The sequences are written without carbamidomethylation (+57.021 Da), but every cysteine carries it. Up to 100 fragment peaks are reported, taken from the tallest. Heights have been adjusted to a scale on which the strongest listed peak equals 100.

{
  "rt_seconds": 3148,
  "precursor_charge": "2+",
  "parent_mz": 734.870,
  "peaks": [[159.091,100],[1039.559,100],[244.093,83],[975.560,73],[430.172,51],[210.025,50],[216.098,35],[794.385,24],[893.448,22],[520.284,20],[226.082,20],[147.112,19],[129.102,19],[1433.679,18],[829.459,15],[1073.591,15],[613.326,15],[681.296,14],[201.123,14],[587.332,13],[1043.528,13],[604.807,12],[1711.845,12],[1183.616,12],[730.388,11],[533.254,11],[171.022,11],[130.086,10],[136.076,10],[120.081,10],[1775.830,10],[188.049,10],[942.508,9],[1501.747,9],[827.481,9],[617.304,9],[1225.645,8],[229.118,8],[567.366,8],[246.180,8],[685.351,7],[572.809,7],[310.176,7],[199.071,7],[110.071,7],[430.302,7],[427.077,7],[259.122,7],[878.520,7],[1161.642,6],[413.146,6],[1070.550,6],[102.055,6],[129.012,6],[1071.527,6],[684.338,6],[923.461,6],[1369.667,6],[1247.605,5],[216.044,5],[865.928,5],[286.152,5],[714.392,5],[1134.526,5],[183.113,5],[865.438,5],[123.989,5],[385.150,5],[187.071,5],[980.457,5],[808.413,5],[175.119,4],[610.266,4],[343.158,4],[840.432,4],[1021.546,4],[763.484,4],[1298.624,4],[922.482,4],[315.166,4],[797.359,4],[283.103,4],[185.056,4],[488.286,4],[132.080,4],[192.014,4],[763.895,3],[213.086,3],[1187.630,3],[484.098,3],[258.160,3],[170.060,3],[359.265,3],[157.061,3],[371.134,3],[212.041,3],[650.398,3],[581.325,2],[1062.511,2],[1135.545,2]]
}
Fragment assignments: 102.055: immonium E; 110.071: immonium H; 129.102: y1-H2O; 130.086: y1-NH3; 147.112: y1; 159.091: immonium W; 201.123: internal DL-CO; 213.086: internal PD; 216.098: a2; 226.082: b2-H2O; 229.118: internal DL; 244.093: b2; 246.180: y2; 359.265: y3; 413.146: b3-NH3; 430.172: b3; 430.302: y4; 488.286: y9-CH4SO 2+; 520.284: y9 2+; 567.366: y5; 581.325: y10-CH4SO 2+; 604.807: y10-NH3 2+; 610.266: internal PDLM[Oxidation]H; 613.326: y10 2+; 650.398: y6-CH4SO; 714.392: y6; 763.484: y7-CH4SO; 827.481: y7; 942.508: y8; 975.560: y9-CH4SO; 1021.546: y9-H2O; 1039.559: y9; 1161.642: y10-CH4SO; 1225.645: y10
Assignment: NEWPDLM[Oxidation]HALVK
Probability: 0.99
Competing matches: n/a
Modified residues: oxidation on M7
Explained intensity: 57%
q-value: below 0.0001
Taxon: Sordaria macrospora
Residues whose order the peaks leave open: N1-E2

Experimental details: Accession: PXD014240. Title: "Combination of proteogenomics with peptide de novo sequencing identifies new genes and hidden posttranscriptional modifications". The sample under study is from Sordaria macrospora. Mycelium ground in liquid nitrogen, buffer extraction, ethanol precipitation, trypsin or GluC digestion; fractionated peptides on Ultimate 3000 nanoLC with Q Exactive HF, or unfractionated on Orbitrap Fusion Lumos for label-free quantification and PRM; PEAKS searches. The protease here was trypsin.